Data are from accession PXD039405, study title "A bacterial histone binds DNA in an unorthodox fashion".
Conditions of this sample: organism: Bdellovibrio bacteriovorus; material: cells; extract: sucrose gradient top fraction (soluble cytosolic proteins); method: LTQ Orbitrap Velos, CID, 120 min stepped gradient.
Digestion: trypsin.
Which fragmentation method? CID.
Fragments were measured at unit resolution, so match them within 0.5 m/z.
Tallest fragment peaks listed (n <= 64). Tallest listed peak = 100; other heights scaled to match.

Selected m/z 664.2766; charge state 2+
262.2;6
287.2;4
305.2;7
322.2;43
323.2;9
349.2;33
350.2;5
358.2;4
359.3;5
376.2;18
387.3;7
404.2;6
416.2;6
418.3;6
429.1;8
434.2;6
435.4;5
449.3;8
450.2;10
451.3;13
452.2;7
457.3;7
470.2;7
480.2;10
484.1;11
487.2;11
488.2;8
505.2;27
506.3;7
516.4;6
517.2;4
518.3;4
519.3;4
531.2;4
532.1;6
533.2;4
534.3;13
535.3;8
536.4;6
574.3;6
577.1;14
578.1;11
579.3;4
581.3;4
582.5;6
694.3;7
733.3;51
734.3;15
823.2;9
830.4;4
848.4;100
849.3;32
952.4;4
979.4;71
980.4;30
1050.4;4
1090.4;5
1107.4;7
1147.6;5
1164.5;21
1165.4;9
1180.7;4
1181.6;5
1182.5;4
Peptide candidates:
#1 YGQMDVEENDK	99%
Modified residues: none; Formula: C54H82N14O23S; Calculated mass: 1326.5398 Da; Precursor mass error: -0.9 ppm; Bonds covered: 9 of 10; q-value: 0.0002; Organism: Bdellovibrio bacteriovorus
Annotated peaks:
262.2 y(2)
349.2 b(3)
350.2 b(3) 13C
376.2 y(3)
480.2 b(4)
487.2 y(4)-H2O
505.2 y(4)
506.3 y(4) 13C
577.1 b(5)-H2O
694.3 b(6)
733.3 y(6)
734.3 y(6) 13C
823.2 b(7)
830.4 y(7)-H2O
848.4 y(7)
849.3 y(7) 13C
952.4 b(8)
979.4 y(8)
980.4 y(8) 13C
1090.4 y(9)-NH3
1107.4 y(9)
1164.5 y(10)
1165.4 y(10) 13C